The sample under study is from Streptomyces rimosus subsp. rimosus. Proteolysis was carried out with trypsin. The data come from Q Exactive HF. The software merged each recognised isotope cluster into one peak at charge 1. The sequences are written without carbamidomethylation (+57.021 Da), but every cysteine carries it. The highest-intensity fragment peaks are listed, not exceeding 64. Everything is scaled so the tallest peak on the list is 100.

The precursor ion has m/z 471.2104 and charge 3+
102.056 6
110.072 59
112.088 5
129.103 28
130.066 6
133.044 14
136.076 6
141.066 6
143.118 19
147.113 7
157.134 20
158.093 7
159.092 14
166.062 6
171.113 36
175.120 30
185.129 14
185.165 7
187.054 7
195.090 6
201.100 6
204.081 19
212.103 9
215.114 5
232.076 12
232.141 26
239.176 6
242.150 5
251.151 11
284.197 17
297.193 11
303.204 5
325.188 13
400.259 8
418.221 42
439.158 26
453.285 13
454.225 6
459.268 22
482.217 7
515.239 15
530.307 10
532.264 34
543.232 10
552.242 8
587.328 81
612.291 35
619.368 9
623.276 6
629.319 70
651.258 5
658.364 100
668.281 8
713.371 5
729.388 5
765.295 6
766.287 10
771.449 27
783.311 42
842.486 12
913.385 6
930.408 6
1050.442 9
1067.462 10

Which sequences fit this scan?
CAIHGEDPNWGR
Match probability: 99%
Other possibilities: none

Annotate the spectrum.
y5 at 629.319, immonium H at 110.072, y3 at 418.221, b7 at 783.311, y5-17 at 612.291, y4 at 532.264, y1 at 175.120, y2 at 232.141, int. HGED at 439.158, int. AI-28 at 157.134, a2 at 204.081, y4-17 at 515.239, immonium W at 159.092, int. AI at 185.129, a1 at 133.044, b2 at 232.076, int. IH at 251.151, y9 at 1067.462, y9-17 at 1050.442, int. PN at 212.103, b6 at 668.281, b4 at 482.217, y1-17 at 158.093, b7-18 at 765.295, a4 at 454.225, immonium E at 102.056, y3-17(2+) at 201.100, y8-17 at 913.385, int. HG at 195.090, y8 at 930.408, y2-17 at 215.114, immonium R-17 at 112.088

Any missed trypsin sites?
Missed sites: 0.

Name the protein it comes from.
Arginine biosynthesis bifunctional protein ArgJ (argJ, A0ABY3ZCK8), residues 294 to 305.